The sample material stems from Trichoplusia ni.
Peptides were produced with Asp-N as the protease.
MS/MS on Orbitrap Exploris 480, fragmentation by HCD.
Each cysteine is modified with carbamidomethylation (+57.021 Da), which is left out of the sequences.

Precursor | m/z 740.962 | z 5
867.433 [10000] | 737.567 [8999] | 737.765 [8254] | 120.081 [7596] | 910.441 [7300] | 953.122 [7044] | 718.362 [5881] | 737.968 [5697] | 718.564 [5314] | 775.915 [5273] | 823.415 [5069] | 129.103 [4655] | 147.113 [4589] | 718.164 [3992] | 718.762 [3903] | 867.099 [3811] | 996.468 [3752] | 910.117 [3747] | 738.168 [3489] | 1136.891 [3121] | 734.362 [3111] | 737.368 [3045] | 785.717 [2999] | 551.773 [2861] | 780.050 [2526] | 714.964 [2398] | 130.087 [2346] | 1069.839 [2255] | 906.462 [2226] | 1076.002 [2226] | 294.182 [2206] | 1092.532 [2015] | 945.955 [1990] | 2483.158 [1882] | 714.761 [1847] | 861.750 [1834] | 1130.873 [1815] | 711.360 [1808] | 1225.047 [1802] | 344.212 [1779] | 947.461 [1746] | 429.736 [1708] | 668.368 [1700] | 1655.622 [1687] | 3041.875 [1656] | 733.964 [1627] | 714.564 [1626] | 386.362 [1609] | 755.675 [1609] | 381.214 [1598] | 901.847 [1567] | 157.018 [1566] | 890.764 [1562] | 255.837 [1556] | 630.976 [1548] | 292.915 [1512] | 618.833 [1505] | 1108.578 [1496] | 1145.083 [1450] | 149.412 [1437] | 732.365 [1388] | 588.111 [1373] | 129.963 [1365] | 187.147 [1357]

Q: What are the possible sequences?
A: DTRKTLEEEMLCRIDMENTVQSLREELSFK
How sure: confident, 99%

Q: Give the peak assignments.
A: 147.113 y(1), 294.182 y(2), 381.214 y(3), 618.833 y(10)^2+, 668.368 y(11)^2+, 775.915 y(13)^2+, 732.365 y(18)^3+, 785.717 y(19)^3+, 823.415 y(20)^3+, 867.099 y(21)^3+, 910.117 y(22)^3+, 953.122 y(23)^3+, 551.773 b(9)^2+, 945.955 b(15)^2+, 630.976 b(15)^3+, 1076.002 b(17)^2+, 755.675 b(18)^3+, 1069.839 b(26)^3+, 129.103 y(1)-H2O, 130.087 y(1)-NH3, 734.362 y(6)-H2O, 737.368 prec-H2O^5+, 737.567 prec-NH3^5+, 120.081 immonium F, 737.765 prec-NH3^5+ 13C, 737.968 prec-NH3^5+ 13C2, 738.168 prec-NH3^5+ 13C3, 867.433 y(21)^3+ 13C

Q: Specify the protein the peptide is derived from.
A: Lamin-C-like (LOC113501742, A0A7E5WDM1), residues 203 to 232.

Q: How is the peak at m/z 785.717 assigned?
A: That's y(19)^3+ at m/z 785.717, in other words the last 19 residues (CRIDMENTVQSLREELSFK), charge 3+.